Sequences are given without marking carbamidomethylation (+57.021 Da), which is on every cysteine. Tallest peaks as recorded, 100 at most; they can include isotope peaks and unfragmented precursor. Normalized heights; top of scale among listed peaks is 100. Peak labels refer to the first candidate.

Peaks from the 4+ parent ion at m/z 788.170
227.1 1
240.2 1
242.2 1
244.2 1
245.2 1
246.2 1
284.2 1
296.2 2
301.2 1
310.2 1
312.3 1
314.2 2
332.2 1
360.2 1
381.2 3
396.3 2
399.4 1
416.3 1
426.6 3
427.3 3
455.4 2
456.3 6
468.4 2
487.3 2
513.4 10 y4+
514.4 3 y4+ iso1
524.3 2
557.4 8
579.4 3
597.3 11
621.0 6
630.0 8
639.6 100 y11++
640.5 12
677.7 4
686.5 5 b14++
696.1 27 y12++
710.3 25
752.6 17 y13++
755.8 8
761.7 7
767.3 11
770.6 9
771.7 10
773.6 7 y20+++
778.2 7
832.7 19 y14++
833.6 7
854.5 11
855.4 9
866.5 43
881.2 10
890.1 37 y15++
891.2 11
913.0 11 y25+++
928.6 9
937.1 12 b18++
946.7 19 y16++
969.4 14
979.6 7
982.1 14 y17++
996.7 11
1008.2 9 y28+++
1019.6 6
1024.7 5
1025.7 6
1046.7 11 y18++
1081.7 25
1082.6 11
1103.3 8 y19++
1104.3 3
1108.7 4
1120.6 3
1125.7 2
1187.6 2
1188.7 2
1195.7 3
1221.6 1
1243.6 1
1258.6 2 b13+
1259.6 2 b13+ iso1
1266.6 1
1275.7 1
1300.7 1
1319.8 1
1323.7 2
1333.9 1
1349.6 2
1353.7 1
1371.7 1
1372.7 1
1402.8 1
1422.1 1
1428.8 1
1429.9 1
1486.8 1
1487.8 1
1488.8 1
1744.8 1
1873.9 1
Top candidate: KDGNASGTTLLEALDCILPPTRPTDKPLR
Posterior probability: 98%
Intensity explained: 45%
Stretches of unproven order: D2-N4, A5-T9, P19-D25, K26-R29

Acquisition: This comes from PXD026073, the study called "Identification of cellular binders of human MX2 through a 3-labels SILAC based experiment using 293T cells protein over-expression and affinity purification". Source organism: Homo sapiens. The sample: strain: 293T; material: cell lysate; extract: streptavidin affinity purification. Proteins were subjected to digestion with trypsin. Instrument used: LTQ Orbitrap Velos. Fragment tolerance: 0.5 m/z.